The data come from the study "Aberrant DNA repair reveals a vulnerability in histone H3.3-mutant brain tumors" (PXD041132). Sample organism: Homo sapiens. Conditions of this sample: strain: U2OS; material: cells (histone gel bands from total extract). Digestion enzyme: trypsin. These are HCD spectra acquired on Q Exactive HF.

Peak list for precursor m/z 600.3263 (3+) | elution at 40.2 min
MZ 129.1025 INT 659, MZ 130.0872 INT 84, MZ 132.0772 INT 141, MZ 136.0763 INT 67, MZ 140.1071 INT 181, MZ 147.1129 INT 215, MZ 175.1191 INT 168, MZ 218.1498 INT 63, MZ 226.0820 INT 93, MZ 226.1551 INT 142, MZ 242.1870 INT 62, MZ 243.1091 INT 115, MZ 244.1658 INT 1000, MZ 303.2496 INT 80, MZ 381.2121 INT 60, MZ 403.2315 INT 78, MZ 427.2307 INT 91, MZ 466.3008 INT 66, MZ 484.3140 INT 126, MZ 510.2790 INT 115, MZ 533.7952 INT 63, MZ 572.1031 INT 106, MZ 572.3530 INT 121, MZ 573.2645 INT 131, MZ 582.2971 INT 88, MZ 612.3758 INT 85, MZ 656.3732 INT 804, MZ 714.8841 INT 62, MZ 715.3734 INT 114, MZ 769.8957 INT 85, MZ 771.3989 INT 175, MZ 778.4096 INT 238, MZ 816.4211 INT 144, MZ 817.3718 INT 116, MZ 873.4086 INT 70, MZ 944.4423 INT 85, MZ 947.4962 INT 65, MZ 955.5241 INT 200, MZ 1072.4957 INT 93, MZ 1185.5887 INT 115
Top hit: (ac)-SLKLQASNVTNKNDPK [high]
PTMs: acetylation on the N-terminus
Chemical formula: C76H131N23O27
Monoisotopic mass: 1797.9585 Da
Precursor mass error: -0.8 ppm
Intensity explained: 47%
Cleavages seen: 7 of 15
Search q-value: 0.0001
From protein: RNA-binding protein Raly (RALY, Q9UKM9)
Species: Homo sapiens
Precursor neutral mass: 1797.957 Da
Residues whose order the peaks leave open: S1-K3, A6-V9, N11-D14
Fragment assignments:
  129.1025 y1-H2O
  130.0872 y1-NH3
  147.1129 y1
  226.1551 y2-H2O
  244.1658 y2
  466.3008 b4-H2O
  484.3140 b4
  533.7952 b10-H2O^2
  612.3758 b5
  714.8841 y13^2
  715.3734 y6
  769.8957 b14-NH3^2
  778.4096 b14^2
  816.4211 y7